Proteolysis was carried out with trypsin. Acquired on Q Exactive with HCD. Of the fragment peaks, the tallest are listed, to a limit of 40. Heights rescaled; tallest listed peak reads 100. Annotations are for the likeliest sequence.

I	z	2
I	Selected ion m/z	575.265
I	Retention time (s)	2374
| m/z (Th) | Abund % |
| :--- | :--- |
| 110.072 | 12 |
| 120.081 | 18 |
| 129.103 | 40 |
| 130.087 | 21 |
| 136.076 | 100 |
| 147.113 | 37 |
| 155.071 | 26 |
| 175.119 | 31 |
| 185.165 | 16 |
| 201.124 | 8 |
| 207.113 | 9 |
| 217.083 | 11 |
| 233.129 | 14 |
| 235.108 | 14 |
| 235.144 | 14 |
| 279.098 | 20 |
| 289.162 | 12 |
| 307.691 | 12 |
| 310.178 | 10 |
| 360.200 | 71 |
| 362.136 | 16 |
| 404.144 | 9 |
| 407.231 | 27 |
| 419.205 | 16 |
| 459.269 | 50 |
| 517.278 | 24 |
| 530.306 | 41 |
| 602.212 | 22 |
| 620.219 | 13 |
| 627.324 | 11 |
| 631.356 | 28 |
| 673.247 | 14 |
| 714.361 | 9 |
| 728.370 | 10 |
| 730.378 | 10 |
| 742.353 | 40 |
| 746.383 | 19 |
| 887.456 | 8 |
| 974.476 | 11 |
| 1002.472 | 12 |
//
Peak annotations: y1 (175.119) | y2 (289.162) | y3 (360.200) | y4 (459.269) | y5 (530.306) | y6 (631.356) | y7 (746.383) | b3 (404.144) | b5 (620.219) | y7-H2O (728.370) | b5-H2O (602.212) | b6-H2O (673.247) | internal DT (217.083) | internal YD (279.098) | immonium Y (136.076)
Proposed peptides:
1. [Gln->pyro-Glu]-QEYDTAVANR - 99%
Modifications: cyclisation to pyroglutamate on the N-terminus
Elemental formula: C48H72N14O19
Calculated monoisotopic mass: 1148.5098 Da
Cleavages seen: 7 of 9
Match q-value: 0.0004